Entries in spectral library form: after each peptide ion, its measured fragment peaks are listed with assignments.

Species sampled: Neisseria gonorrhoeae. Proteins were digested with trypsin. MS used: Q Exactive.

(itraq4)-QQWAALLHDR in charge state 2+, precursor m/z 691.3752
110.068 24
112.095 12
120.081 7
136.076 10
143.098 7
145.109 44 whole tag
159.092 4 immonium W
162.137 5
163.120 7
175.119 35 y1
188.152 8
202.131 4
214.135 10
216.185 4
226.119 4
227.214 96
228.184 6
230.198 4
231.215 78
233.222 94
244.180 4
245.174 9 a1
246.156 5
251.150 4
253.093 7
258.194 5
273.168 19 b1
276.167 12
291.216 60
301.142 4
315.177 7
327.219 4
329.160 5
362.252 8
363.214 6
372.236 5
388.268 6
390.284 11
401.225 10 b2
402.248 13
407.203 5
410.178 13 y3-NH3
413.266 6
419.278 7
427.206 5 y3
431.289 12
434.254 12
497.218 4
523.262 4 y4-NH3
530.306 7
534.273 4
540.294 7 y4
548.322 7
559.307 6 a3
568.253 5
587.308 11 b3
601.323 4
620.313 11
647.356 5
653.368 6 y5
658.345 17 b4
661.402 7
670.981 4
681.849 17
718.397 6
724.407 14 y6
729.379 16 b5
733.338 4
742.945 11
762.343 4
763.367 4
772.436 7
774.341 4
778.410 4 y7-NH3
789.446 5
795.451 25 y7
820.395 6
825.427 5 b6-NH3
842.469 10 b6
933.424 6
970.491 4
973.477 9
981.527 20 y8
982.547 10
990.549 6
1004.465 5
1041.525 5
1088.509 6
1089.488 5
1092.569 7 y9-NH3
1107.491 8
1109.591 37 y9
1219.615 6
1220.627 22
1235.578 40
1237.643 92
1364.718 14
1379.662 100
1381.723 85
2049.985 15
Confidence in the match: 0.99

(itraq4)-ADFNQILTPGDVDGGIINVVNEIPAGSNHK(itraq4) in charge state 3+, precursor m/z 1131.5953
110.072 2 immonium H
145.109 3 whole tag
186.124 2 NV-CO internal
214.118 3 NV internal
216.147 2 b1
226.081 2 NE-H2O internal
228.134 4 IN internal
228.182 2
229.207 6
231.215 6
233.221 9
244.093 2 NE internal
270.108 7 PGD internal
291.215 10 y1
327.202 2 INV internal
331.174 8 b2
341.181 3
343.160 5 VNE internal
348.237 2
369.177 4 PGDV internal
427.733 7 y7++
428.276 14 y2
478.241 6 b3
484.204 11 PGDVD internal
536.257 2
542.317 3 y3
543.310 2
556.270 2
564.250 5 PAGSNH internal
580.235 4
582.264 2
592.285 17 b4
598.248 7
609.311 8
629.349 3 y4
665.323 1
669.352 4 y5-NH3
681.280 2
683.336 8
686.371 12 y5
692.351 6 a5
693.339 4
703.331 3
711.332 8
718.337 3
720.342 62 b5
743.176 5
757.408 7 y6
784.383 3
805.439 4
806.414 3
812.375 3
813.895 2
815.412 2 b6-H2O
816.404 4 b6-NH3
824.412 5
832.431 2
833.427 53 b6
836.450 4 y7-H2O
837.437 8 y7-NH3
852.459 4
854.459 100 y7
887.467 2
916.515 2
921.435 2
925.462 2
929.487 2 b7-NH3
938.454 7
944.503 1
946.510 45 b7
950.520 2 y8-NH3
967.545 13 y8
1003.545 5
1019.545 2
1020.515 3
1029.548 25 b8-H2O
1031.565 3
1037.523 10
1039.528 1
1040.511 2
1042.539 2
1047.559 39 b8
1078.565 2 y9-H2O
1096.591 8 y9
1193.606 3 y10-NH3
1210.627 11 y10
1212.625 2
1292.678 2 y11-NH3
1309.695 18 y11
1316.664 2 b11
1320.674 2
1379.685 3
1408.769 3 y12
1415.738 2 b12
1522.809 12 y13
1636.883 3
1644.792 4 b15
1706.900 1
2260.167 11
2346.222 5 y22
Confidence in the match: 0.99

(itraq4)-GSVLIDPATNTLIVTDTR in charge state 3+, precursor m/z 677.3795
110.072 4
120.081 3
127.087 4
136.076 3
141.102 3 PA-CO internal
145.109 10 whole tag
155.081 5
163.120 3
169.097 4 PA internal
175.119 9 y1
198.088 4 TN-H2O internal
199.108 6
201.123 4 VT internal
213.160 2 VL internal
216.098 6 TN internal
218.162 2
226.119 5
227.102 6
229.117 4 ID internal
229.208 18
231.215 22
232.140 3
233.222 24
246.157 3
252.134 6 PAT-H2O internal
259.139 5 y2-NH3
270.145 3 PAT internal
276.167 55 y2
284.125 8 DPA internal
289.164 9 b2
291.215 16
299.134 3 TNT-H2O internal
315.177 4
317.146 3 TNT internal
348.237 11
360.236 14 a3
370.219 4 b3-H2O
388.231 42 b3
391.192 3 y3
403.254 4
404.300 3
405.259 11
413.743 2
430.218 3
432.222 44
455.358 3
459.227 9
460.275 2
462.280 30
473.323 9 a4
475.216 3 y4-NH3
492.239 8 y4
499.314 3
501.316 61 b4
543.331 3
556.302 3
572.316 4
574.310 3
577.309 6
589.320 2
590.305 8
591.310 29 y5
602.330 3
614.401 21 b5
616.305 4
618.300 42
634.329 12
641.347 3
665.411 4
673.340 3
691.349 33
703.387 3
704.394 47 y6
711.407 2
713.376 2
727.426 6
729.427 100 b6
731.382 29
756.421 5
802.381 8
817.477 22 y7
820.394 12
830.457 8
897.520 9 b8
899.433 4
917.443 13
918.541 6
919.533 3
943.485 2
945.481 32
974.464 16
989.591 6
998.558 3 b9
1014.568 3 y9-H2O
1032.570 13 y9
1058.556 2
1115.600 11 y10-H2O
1133.621 9 y10
1195.651 10 b11-H2O
1213.650 5 b11
Confidence in the match: 0.99

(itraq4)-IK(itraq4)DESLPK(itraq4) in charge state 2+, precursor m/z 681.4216
145.109 9 whole tag
216.149 2
227.214 19
228.185 2
231.215 27
267.192 2
291.215 11 y1
301.202 2
335.179 4
388.269 33 y2
432.234 2
473.251 2
503.274 2
515.269 1
530.395 2 b2
536.334 2
567.759 2
593.346 3
600.317 1
600.826 2
609.815 5
610.329 3
645.420 12 b3
658.849 1
659.362 1
659.855 5
662.304 4
671.878 6
699.399 4
709.339 7
717.416 3 y5
731.318 8
741.579 1
742.781 5
742.920 3
744.057 1
774.461 6 b4
790.354 2
800.496 1
830.484 5
832.478 2
833.499 3 a5
843.477 9 b5-H2O
861.492 8 b5
862.516 1
946.592 5
956.571 7 b6-H2O
974.584 9 b6
1065.552 1
1104.664 6 y7
1108.596 6
1129.575 1
1130.580 46
1152.632 1
1174.610 13
1175.650 12
1197.624 30
1215.736 2
1216.739 2
1217.742 17
1219.716 3
1252.715 3
1274.688 4
1296.743 2
1308.763 5
1309.792 3
1330.744 38
1337.760 3
1339.800 1
1343.803 3
1361.835 100 precursor
Confidence in the match: 0.99